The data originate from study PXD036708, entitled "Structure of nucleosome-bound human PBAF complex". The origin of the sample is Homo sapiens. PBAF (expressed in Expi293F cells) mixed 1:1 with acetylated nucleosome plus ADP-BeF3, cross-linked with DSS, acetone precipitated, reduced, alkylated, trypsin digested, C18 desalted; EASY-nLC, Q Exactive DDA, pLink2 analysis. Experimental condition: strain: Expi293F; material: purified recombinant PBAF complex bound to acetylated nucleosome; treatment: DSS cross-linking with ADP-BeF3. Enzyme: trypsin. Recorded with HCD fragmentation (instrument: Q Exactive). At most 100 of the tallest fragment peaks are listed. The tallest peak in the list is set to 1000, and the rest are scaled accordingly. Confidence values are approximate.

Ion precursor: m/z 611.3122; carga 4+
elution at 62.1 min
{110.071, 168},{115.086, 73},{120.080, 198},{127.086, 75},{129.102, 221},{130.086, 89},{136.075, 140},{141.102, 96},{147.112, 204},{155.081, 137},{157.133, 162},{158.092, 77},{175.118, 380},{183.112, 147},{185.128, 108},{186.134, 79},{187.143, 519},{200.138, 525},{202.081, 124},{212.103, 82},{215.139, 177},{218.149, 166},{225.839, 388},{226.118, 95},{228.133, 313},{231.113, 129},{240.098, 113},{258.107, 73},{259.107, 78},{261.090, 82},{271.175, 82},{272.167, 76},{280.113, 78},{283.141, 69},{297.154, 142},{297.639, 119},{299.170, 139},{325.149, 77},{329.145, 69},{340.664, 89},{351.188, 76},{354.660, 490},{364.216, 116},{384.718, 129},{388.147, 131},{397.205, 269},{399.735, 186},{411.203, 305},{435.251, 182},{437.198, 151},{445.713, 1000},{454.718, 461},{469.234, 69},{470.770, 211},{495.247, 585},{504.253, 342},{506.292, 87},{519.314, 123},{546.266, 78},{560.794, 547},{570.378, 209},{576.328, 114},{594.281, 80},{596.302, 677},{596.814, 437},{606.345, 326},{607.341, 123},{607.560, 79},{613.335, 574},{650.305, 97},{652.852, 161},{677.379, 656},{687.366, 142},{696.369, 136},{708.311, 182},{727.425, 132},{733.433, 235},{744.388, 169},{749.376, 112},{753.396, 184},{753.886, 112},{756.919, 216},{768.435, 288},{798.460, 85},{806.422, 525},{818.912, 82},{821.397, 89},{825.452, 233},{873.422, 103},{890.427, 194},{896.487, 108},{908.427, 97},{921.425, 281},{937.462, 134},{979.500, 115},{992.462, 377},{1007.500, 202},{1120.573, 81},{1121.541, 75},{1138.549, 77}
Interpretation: RH[Carbamidomethyl]ENNLSVLAISNMEASSTLAK (uncertain, 60%) / [Carbamidomethyl]-RHENNLSVLAISNMEASSTLAK (outside chance, 5%) / something else (outside chance, 35%)
Positional isomers that this scan does not fully resolve.
Neutral mass: 2441.220 Da
Explained peaks for the first candidate: 147.112 y1; 218.149 y2; 519.314 y5; 606.345 y6; 677.379 y7; 806.422 y8; 937.462 y9; 469.234 y9(2+); 351.188 b2; 297.639 b4(2+); 708.311 b5; 354.660 b5(2+); 821.397 b6; 411.203 b6(2+); 908.427 b7; 454.718 b7(2+); 1007.500 b8; 504.253 b8(2+); 1120.573 b9; 560.794 b9(2+); 652.852 b11(2+); 696.369 b12(2+); 753.396 b13(2+); 818.912 b14(2+); 129.102 y1-H2O; 130.086 y1-NH3; 200.138 y2-H2O; 890.427 b7-H2O; 445.713 b7-H2O(2+); 495.247 b8-H2O(2+); 687.366 b12-H2O(2+); 744.388 b13-H2O(2+); 979.500 a8; 157.133 int. LA-CO; 185.128 int. LA; 187.143 int. TL-CO; 202.081 int. SN; 215.139 int. TL; 228.133 int. NL; 261.090 int. ME; 110.071 imm. H